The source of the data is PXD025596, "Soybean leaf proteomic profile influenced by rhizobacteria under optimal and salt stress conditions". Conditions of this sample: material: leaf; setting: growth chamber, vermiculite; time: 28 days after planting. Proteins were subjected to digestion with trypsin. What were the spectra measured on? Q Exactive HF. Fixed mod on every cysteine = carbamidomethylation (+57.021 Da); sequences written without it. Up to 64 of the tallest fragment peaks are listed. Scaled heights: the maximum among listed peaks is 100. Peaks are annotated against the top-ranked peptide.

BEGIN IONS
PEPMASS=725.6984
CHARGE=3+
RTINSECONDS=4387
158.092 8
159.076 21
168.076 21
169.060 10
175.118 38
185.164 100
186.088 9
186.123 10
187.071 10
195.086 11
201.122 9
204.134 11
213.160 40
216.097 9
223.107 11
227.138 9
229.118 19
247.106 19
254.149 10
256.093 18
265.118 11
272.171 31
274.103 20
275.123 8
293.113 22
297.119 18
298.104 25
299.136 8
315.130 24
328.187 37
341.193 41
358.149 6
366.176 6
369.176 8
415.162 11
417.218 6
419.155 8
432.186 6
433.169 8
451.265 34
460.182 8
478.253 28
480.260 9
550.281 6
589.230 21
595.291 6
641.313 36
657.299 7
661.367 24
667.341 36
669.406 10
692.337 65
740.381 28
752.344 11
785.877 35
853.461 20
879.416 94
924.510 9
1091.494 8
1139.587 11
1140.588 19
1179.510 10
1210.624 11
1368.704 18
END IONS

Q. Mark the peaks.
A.
mz,ion
185.16,a2
341.19,y3
213.16,b2
328.19,b3
641.31,y5
478.25,y4
740.38,y6
274.10,int(DAS)
853.46,y7
256.09,int(DAS-H2O)
1368.70,y13
1139.59,y10
204.13,y2
1210.62,y11
186.12,y2-H2O
924.51,y8
216.10,int(GTG)

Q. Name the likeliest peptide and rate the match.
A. VLDASYGTGTANTALVYHHGK
How sure: high
Competing matches: none in contention
Probably co-isolated: QGEYEPPERPDPDTDYIR, charge 3, m/z 726.33; its peaks: y1 175.12, b2 186.09, b3 315.13, y3 451.27, y5 667.34, y7 879.42, y9 1091.49